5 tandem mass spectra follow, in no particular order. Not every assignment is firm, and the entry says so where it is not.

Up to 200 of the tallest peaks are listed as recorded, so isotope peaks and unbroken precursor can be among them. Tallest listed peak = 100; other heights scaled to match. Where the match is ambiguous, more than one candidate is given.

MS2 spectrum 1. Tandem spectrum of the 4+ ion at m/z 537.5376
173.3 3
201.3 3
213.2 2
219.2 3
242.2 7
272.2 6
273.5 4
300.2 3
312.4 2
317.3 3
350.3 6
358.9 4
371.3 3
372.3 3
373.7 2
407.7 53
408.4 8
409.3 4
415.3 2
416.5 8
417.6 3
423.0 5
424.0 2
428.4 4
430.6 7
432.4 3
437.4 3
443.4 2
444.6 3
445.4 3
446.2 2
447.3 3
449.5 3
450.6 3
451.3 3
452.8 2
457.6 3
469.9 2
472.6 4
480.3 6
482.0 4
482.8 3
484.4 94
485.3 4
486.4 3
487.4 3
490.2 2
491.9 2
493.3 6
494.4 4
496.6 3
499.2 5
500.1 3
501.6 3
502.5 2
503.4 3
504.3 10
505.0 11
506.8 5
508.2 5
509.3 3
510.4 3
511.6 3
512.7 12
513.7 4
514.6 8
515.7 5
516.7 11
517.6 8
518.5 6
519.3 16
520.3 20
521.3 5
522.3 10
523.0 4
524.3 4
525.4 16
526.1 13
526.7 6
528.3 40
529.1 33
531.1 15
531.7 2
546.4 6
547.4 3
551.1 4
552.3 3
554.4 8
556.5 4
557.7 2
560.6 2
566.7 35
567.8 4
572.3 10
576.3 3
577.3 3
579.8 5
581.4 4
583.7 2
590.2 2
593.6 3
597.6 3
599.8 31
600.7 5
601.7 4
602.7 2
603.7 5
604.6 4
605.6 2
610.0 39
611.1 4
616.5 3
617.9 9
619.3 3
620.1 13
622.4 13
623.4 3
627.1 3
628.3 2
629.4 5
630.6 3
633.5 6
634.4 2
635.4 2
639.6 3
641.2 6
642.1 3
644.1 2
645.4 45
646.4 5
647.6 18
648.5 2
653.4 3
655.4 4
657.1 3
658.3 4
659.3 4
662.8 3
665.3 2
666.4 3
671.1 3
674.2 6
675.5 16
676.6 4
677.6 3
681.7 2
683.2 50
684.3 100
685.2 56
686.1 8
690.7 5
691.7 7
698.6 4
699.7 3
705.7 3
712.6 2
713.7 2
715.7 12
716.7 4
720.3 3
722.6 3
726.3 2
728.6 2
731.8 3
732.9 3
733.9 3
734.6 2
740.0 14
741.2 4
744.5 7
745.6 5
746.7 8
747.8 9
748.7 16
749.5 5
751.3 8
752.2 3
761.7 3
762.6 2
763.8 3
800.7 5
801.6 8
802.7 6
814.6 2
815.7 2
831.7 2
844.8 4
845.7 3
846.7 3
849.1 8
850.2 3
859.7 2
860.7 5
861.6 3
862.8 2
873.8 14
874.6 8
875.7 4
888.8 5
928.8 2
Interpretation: VLHVPRPAELSDDAVHSFR via the M+2 peak (90%)
Intensity explained: 10%; Residues whose order the peaks leave open: L2-V4, P5-D13, V15-R19
Labelled peaks: 645.4 y5; 566.7 y15^3; 683.2 y18^3; 715.7 b13^2; 751.3 b14^2; 646.4 y5 M+1

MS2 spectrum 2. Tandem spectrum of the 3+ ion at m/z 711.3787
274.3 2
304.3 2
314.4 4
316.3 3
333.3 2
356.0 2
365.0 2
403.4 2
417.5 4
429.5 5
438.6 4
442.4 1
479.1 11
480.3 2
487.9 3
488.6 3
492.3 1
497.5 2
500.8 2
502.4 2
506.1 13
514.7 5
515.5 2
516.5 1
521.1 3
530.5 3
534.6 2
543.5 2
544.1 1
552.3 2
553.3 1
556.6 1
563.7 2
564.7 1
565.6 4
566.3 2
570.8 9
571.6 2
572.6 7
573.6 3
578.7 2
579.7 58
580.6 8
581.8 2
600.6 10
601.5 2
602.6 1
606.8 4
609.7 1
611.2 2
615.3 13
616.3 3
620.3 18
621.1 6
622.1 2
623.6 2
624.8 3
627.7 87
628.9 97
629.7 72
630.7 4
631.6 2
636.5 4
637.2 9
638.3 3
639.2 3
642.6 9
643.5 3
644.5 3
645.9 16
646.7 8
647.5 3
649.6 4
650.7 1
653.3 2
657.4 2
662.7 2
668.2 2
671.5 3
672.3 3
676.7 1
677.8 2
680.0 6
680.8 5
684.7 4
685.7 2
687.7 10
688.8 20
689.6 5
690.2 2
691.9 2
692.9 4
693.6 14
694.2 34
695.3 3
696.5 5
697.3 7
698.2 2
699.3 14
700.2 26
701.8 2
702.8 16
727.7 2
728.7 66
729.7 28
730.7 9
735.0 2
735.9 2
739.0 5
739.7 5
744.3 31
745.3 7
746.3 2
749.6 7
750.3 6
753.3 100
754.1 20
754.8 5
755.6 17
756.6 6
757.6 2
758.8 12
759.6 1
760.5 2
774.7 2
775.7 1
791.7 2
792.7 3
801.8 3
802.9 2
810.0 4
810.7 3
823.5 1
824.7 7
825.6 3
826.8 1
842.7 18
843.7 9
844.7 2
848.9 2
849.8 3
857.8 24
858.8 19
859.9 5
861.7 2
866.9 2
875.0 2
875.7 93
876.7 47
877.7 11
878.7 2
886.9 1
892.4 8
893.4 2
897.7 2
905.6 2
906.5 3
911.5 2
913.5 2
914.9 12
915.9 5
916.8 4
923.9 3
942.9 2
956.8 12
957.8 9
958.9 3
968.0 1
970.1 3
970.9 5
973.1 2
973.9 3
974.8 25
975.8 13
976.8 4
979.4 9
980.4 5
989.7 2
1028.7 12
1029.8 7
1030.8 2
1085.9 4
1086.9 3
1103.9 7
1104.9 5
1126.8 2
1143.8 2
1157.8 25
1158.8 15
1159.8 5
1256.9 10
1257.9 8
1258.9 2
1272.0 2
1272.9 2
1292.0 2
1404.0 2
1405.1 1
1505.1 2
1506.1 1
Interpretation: RDELQLSWEVFTPLLER via the M+1 peak (95%)
Intensity explained: 56%; Residues whose order the peaks leave open: R1-Q5, E16-R17
Labelled peaks: 304.3 y2; 417.5 y3; 530.5 y4; 627.7 y5; 728.7 y6; 875.7 y7; 974.8 y8; 1103.9 y9; 642.6 b5; 755.6 b6; 842.7 b7; 1028.7 b8; 1157.8 b9; 579.7 b9^2; 1256.9 b10; 628.9 b10^2; 702.8 b11^2; 753.3 b12^2; 914.9 b15^2; 956.8 y8-H2O; 479.1 y8-H2O^2; 824.7 b7-H2O; 506.1 b8-H2O^2; 620.3 b10-H2O^2; 693.6 b11-H2O^2; 744.3 b12-H2O^2; 979.4 b16^2 or y16-H2O^2; 643.5 b5 M+1; 729.7 y6 M+1; 756.6 b6 M+1; 843.7 b7 M+1; 876.7 y7 M+1; 957.8 y8-H2O M+1; 975.8 y8 M+1; 1029.8 b8 M+1; 1104.9 y9 M+1; 1158.8 b9 M+1; 1257.9 b10 M+1

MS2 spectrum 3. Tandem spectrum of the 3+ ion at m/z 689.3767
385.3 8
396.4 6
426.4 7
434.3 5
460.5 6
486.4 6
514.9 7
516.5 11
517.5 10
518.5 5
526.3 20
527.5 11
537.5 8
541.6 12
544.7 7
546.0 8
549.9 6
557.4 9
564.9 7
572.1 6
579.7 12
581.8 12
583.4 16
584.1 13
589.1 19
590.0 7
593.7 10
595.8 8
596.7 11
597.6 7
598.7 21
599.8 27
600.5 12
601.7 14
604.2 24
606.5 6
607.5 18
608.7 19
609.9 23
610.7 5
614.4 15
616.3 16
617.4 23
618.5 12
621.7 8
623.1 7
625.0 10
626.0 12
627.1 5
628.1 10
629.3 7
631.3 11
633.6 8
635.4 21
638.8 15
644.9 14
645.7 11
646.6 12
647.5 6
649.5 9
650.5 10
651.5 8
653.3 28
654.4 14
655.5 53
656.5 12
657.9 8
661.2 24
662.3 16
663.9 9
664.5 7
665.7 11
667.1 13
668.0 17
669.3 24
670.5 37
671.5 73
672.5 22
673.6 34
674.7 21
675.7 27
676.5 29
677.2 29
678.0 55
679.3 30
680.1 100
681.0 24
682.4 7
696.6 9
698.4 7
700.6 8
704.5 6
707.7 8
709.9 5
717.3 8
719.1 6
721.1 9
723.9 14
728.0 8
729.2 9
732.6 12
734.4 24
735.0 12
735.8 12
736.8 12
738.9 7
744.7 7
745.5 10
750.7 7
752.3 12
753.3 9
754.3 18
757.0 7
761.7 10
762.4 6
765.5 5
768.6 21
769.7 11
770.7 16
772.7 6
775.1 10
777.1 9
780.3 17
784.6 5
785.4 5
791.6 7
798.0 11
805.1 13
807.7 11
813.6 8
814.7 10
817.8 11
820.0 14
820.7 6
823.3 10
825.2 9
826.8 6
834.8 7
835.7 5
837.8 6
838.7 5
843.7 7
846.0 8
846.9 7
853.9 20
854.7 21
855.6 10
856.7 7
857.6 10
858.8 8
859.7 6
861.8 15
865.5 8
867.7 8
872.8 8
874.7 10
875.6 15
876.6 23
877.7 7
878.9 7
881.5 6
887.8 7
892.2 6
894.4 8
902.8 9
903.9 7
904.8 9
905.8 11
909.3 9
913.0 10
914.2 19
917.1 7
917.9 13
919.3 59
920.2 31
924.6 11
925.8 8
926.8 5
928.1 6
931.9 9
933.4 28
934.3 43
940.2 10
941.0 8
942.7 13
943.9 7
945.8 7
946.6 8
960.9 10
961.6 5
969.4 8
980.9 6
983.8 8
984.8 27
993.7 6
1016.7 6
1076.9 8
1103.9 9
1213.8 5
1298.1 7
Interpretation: no confident match

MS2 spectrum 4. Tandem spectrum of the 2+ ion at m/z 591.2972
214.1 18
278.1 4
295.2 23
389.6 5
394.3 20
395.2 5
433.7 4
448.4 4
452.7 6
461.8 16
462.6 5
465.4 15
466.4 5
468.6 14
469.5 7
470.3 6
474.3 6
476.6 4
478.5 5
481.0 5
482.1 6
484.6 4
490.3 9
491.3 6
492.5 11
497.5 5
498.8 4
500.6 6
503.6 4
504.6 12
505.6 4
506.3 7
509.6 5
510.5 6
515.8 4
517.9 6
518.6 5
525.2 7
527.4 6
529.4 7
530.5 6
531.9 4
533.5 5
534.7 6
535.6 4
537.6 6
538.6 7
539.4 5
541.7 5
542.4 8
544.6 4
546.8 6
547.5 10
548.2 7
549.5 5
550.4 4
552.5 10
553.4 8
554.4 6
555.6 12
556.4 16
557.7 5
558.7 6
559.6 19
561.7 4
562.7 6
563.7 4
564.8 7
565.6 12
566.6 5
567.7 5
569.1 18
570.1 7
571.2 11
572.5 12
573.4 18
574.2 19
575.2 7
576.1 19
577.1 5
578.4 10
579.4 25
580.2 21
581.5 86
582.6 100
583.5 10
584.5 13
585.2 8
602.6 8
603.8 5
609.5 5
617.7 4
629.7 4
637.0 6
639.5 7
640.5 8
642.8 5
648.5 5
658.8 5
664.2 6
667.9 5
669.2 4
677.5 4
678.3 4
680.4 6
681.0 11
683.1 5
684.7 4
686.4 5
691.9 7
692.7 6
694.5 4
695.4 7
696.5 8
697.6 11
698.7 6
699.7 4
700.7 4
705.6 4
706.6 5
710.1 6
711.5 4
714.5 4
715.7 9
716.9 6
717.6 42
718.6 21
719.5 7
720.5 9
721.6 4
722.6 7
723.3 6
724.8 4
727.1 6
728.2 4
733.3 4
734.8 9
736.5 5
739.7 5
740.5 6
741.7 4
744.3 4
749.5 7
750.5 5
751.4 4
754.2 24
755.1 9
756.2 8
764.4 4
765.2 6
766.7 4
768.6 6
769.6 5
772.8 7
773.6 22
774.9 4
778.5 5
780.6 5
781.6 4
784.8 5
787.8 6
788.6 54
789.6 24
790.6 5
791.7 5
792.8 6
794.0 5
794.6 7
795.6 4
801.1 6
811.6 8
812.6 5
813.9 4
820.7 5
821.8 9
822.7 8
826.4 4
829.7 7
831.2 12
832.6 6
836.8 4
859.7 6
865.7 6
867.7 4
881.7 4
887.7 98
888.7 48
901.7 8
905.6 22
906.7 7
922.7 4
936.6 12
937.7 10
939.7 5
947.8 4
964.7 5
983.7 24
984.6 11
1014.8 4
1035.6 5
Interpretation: FM[Oxidation]VAN[Deamidated]GLDVAK (95%)
Intensity explained: 25%; Species: Selaginella moellendorffii; Residues whose order the peaks leave open: F1-M2, N5-A10
Labelled peaks: 717.6 y7; 788.6 y8; 887.7 y9; 295.2 b2; 394.3 b3; 465.4 b4; 1035.6 b10; 584.5 y6-H2O; 582.6 prec-H2O^2; 395.2 b3 M+1; 466.4 b4 M+1; 718.6 y7 M+1; 789.6 y8 M+1; 888.7 y9 M+1

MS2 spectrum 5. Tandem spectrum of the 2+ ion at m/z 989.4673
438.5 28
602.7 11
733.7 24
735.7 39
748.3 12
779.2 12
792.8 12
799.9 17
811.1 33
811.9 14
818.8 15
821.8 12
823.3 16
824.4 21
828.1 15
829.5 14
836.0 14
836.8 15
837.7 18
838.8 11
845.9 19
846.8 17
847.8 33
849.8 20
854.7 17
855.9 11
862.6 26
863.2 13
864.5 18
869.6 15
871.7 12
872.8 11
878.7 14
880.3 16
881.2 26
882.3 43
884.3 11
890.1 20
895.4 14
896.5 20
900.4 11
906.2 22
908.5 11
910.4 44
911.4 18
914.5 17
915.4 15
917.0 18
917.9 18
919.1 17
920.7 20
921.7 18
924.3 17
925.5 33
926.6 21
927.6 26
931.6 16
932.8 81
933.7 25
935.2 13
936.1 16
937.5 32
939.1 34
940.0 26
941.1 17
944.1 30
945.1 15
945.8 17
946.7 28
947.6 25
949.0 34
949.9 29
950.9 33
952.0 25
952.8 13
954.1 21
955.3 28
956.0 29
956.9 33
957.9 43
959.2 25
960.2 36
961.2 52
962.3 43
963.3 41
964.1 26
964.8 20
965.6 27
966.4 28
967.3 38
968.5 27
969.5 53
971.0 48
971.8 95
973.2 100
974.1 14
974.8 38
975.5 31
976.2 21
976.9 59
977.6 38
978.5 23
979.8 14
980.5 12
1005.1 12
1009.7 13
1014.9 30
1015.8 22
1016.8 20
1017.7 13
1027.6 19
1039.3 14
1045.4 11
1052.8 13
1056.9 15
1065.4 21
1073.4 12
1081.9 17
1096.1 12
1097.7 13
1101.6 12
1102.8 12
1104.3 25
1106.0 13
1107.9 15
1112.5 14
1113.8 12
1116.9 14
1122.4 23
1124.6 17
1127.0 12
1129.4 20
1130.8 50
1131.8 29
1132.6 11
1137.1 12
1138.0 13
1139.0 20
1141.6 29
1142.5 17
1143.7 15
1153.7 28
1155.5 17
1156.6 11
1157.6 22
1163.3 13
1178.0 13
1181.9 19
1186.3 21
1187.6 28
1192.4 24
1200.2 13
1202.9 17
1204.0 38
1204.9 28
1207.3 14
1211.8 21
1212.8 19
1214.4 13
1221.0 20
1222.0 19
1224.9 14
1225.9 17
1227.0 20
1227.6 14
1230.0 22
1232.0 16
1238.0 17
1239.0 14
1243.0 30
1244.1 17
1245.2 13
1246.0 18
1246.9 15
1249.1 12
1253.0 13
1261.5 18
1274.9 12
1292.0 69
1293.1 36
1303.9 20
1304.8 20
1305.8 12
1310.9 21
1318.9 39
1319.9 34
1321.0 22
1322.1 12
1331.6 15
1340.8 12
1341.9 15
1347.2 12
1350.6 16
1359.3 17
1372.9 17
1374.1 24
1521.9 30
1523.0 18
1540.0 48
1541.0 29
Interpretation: unknown

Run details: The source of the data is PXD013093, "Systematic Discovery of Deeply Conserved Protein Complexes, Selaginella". Species sampled: Selaginella moellendorffii. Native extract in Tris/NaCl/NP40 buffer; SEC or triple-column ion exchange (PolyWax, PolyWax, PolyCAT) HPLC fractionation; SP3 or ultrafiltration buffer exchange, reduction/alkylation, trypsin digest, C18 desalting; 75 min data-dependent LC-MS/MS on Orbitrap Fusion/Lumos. Sample conditions: run type: fraction series; material: green tissue; extract: native protein extract, size exclusion chromatography; fraction: SEC fraction 20. The enzyme used for digestion was trypsin. Instrument | Orbitrap Fusion Lumos. Low-resolution MS/MS; allow 0.5 m/z on fragment masses.